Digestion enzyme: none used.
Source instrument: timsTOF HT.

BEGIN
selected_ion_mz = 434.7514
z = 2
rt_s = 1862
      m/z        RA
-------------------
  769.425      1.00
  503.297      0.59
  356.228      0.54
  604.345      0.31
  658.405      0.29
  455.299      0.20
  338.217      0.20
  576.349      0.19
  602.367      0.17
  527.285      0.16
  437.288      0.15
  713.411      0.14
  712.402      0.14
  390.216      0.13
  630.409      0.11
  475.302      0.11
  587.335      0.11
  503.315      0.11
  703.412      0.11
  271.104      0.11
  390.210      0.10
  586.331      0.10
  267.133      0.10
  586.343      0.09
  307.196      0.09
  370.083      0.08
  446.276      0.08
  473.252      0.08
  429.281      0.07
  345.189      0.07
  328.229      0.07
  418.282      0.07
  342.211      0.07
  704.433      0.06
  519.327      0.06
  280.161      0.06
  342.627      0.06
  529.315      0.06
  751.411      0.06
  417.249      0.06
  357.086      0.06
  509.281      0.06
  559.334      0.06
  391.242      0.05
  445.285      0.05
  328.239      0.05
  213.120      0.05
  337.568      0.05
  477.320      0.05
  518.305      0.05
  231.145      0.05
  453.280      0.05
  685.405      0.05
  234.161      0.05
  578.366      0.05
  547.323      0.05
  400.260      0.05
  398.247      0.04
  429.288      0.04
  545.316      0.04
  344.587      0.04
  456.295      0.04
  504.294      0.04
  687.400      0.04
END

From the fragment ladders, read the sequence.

A precursor at m/z 434.7514 with charge 2+ means a neutral mass of 867.488 Da.

With water plus a proton (19.018) as the starting point, the y ladder from the C-terminus reads:
y2 267.133: +248.115 = a gap, perhaps F + T
y4 527.285: +260.152 = a gap, perhaps F + L/I
y6 712.402: +185.117 = a gap, perhaps G + K
y7 769.425: +57.023 = G
Last y ion to MH+: 99.07 = V

Take a proton (1.007) as the start and read the b series from the N-terminus:
b 342.211: +341.204 = a gap of unknown composition
b 455.299: +113.088 = L/I
b 602.367: +147.068 = F
b 703.412: +101.045 = T
Final b -> MH+ less water: 147.07 = F

The steps fix VG[gap 185.117]LFTF, where a mass stands for residues that they leave open. Mass does not tell L from I, so L stands for either.

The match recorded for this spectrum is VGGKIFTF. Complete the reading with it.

The gap of 185.117 is GK, calculated 185.116.
The whole peptide comes to 867.485 Da, against 867.488 measured.

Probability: 99%
Peaks accounted for: 267.133 y(2), 527.285 y(4), 712.402 y(6), 769.425 y(7), 342.211 b(4), 455.299 b(5), 602.367 b(6), 703.412 b(7), 509.281 y(4)-H2O, 751.411 y(7)-H2O, 437.288 b(5)-H2O, 685.405 b(7)-H2O, 356.228 GGKI internal, 446.276 GKIF internal